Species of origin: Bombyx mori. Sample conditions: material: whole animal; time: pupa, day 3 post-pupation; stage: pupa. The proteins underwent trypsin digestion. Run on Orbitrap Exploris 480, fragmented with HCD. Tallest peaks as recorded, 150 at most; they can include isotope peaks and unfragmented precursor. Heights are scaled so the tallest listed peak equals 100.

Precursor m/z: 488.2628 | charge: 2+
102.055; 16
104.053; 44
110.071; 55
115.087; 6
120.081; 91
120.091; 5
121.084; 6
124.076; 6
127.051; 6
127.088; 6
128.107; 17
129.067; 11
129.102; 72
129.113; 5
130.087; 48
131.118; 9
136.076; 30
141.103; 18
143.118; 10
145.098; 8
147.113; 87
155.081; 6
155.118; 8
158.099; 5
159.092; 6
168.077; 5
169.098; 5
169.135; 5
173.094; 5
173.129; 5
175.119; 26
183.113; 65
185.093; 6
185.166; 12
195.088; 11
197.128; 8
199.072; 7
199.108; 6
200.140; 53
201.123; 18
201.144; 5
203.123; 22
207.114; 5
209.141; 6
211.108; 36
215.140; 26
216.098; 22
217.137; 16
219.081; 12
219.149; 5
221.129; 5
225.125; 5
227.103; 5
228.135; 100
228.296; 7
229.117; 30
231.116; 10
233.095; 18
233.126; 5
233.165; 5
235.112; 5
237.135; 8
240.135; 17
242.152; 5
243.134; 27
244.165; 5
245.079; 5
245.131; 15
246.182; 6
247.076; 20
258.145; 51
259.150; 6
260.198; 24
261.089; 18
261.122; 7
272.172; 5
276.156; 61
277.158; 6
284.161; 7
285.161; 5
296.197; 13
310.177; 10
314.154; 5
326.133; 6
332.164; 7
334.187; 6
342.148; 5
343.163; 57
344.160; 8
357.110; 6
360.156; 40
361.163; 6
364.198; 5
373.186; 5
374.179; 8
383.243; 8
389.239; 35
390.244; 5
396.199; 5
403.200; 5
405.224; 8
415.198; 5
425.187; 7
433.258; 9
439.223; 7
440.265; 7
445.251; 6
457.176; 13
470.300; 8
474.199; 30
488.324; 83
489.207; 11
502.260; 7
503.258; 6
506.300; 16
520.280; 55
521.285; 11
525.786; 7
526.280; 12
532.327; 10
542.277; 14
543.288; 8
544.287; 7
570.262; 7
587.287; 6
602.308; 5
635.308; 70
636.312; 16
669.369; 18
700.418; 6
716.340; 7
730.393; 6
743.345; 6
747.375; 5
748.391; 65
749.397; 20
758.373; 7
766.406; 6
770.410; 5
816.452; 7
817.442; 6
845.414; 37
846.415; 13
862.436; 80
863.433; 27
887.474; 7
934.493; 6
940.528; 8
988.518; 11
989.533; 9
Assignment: INIDMIEK
Confidence: 99%
Alternative assignments: none found
Theoretical neutral mass: 974.5107 Da | Error: +0.4 ppm | Explained intensity: 51% | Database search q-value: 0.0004 | Protein: V-type proton ATPase subunit C (692828, Q2F673) | Position in protein: 376-383 | Organism: Bombyx mori | Precursor neutral mass: 974.511 Da | Order not fixed by the main ion series: none
Annotation:
* 147.113 = y1
* 276.156 = y2
* 389.239 = y3
* 520.280 = y4
* 635.308 = y5
* 748.391 = y6
* 862.436 = y7
* 228.135 = b2
* 587.287 = b5
* 129.102 = y1-18
* 130.087 = y1-17
* 258.145 = y2-18
* 845.414 = y7-17
* 211.108 = b2-17
* 439.223 = b4-17
* 570.262 = b5-17
* 200.140 = a2
* 201.123 = internal ID-28
* 215.140 = internal IE-28
* 217.137 = internal MI-28
* 219.081 = internal DM-28
* 225.125 = internal IE-18
* 229.117 = internal ID
* 243.134 = internal IE
* 245.131 = internal MI
* 247.076 = internal DM
* 343.163 = internal NID
* 474.199 = internal NIDM
* 102.055 = imm. E
* 104.053 = imm. M
* 201.144 = a2 M+1
* 259.150 = y2-18 M+1
* 277.158 = y2 M+1
* 390.244 = y3 M+1
* 521.285 = y4 M+1
* 636.312 = y5 M+1
* 749.397 = y6 M+1
* 846.415 = y7-17 M+1
* 863.433 = y7 M+1